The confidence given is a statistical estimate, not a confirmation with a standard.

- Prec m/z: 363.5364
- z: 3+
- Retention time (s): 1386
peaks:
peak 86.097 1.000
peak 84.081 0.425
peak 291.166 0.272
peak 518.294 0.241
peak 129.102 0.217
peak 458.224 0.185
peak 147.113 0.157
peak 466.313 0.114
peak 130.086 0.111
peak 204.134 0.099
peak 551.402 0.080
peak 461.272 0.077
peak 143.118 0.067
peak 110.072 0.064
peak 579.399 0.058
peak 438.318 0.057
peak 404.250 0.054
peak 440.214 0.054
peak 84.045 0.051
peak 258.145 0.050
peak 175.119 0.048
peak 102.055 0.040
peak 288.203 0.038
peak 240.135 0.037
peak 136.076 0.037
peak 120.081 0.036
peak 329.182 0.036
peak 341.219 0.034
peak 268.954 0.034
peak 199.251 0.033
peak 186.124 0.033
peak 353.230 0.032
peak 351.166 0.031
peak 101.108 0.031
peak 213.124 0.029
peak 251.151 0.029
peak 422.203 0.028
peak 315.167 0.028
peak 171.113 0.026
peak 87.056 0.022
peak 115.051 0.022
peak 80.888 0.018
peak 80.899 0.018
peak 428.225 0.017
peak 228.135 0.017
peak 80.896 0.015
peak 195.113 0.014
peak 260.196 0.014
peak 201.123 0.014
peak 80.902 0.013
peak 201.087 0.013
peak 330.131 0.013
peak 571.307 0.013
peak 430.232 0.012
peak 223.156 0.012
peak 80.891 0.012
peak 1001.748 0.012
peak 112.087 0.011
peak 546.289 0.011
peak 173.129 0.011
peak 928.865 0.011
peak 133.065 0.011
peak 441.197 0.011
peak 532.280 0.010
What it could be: {"KEAEIGGLSGK": "secure"}
Chemical formula: C46H81N13O17
Precursor error: +0.0 ppm
Cleavages seen: 9 of 10
Peak assignments:
| m/z | ion |
|---|---|
| 147.113 | y1 |
| 204.134 | y2 |
| 291.166 | y3 |
| 404.250 | y4 |
| 461.272 | y5 |
| 518.294 | y6 |
| 258.145 | b2 |
| 329.182 | b3 |
| 458.224 | b4 |
| 571.307 | b5 |
| 129.102 | y1-H2O |
| 130.086 | y1-NH3 |
| 186.124 | y2-H2O |
| 240.135 | b2-H2O |
| 440.214 | b4-H2O |
| 441.197 | b4-NH3 |
| 101.108 | a1 |
| 430.232 | a4 |
| 87.056 | GG-CO internal |
| 115.051 | GG internal |
| 143.118 | IG-CO internal |
| 171.113 | IG internal |
| 173.129 | LS-CO internal |
| 201.087 | EA internal |
| 201.123 | LS internal |
| 228.135 | IGG internal |
| 315.167 | GGLS internal |
| 330.131 | EAE internal |
| 341.219 | IGGL internal |
| 84.045 | imm(E-H2O) |
| 84.081 | imm(K-NH3) |
| 86.097 | imm(L/I) |
| 102.055 | imm(E) |

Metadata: The sample was sourced from Schistosoma mansoni. The sample: material: esophageal fragment; time: adult, 45 days after mouse infection. The protease here was trypsin.